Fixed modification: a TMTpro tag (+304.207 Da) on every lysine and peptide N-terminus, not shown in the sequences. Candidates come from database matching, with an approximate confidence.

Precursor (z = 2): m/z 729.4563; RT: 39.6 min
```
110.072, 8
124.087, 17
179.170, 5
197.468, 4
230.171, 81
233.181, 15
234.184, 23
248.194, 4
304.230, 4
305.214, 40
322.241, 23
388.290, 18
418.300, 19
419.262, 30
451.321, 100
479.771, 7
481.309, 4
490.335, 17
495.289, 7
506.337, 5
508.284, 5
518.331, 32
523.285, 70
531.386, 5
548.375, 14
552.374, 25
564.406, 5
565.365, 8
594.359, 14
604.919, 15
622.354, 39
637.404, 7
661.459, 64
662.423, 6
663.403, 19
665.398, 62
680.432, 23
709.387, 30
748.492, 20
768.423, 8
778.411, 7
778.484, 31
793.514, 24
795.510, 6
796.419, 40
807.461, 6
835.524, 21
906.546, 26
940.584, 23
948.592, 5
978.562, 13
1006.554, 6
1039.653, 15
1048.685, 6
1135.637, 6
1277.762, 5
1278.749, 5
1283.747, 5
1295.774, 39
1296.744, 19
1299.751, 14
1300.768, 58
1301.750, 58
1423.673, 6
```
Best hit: NVFLQTK, near certain
PTMs: only the fixed ones; Monoisotopic mass: 1456.8899 Da; Explained intensity: 36%; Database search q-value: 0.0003; From protein: Mucin-2 (Fcgbpl1, E9PVG8); Organism: Mus musculus; Residues the ladder does not order: none
Annotated peaks:
```
110.072, 8 none
124.087, 17 none
179.170, 5 none
197.468, 4 none
230.171, 81 none
233.181, 15 none
234.184, 23 none
248.194, 4 none
304.230, 4 none
305.214, 40 tag ion
322.241, 23 none
388.290, 18 none
418.300, 19 none
419.262, 30 b(1)
451.321, 100 y(1)
479.771, 7 none
481.309, 4 none
490.335, 17 a(2)
495.289, 7 none
506.337, 5 none
508.284, 5 none
518.331, 32 b(2)
523.285, 70 none
531.386, 5 none
548.375, 14 none
552.374, 25 y(2)
564.406, 5 none
565.365, 8 none
594.359, 14 none
604.919, 15 none
622.354, 39 none
637.404, 7 a(3)
661.459, 64 none
662.423, 6 y(3)-H2O
663.403, 19 y(3)-NH3
665.398, 62 b(3)
680.432, 23 y(3)
709.387, 30 none
748.492, 20 none
768.423, 8 none
778.411, 7 none
778.484, 31 b(4)
793.514, 24 y(4)
795.510, 6 none
796.419, 40 none
807.461, 6 none
835.524, 21 none
906.546, 26 b(5)
940.584, 23 y(5)
948.592, 5 none
978.562, 13 none
1006.554, 6 none
1039.653, 15 y(6)
1048.685, 6 none
1135.637, 6 none
1277.762, 5 none
1278.749, 5 none
1283.747, 5 none
1295.774, 39 none
1296.744, 19 none
1299.751, 14 none
1300.768, 58 none
1301.750, 58 none
1423.673, 6 none
```

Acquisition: The sample derives from Mus musculus. Sample conditions: run type: fraction series; material: white adipose tissue; fraction: basic pH reverse phase fraction 40. The proteins had been digested by trypsin. Fragmentation was carried out by HCD, with Q Exactive HF as the instrument.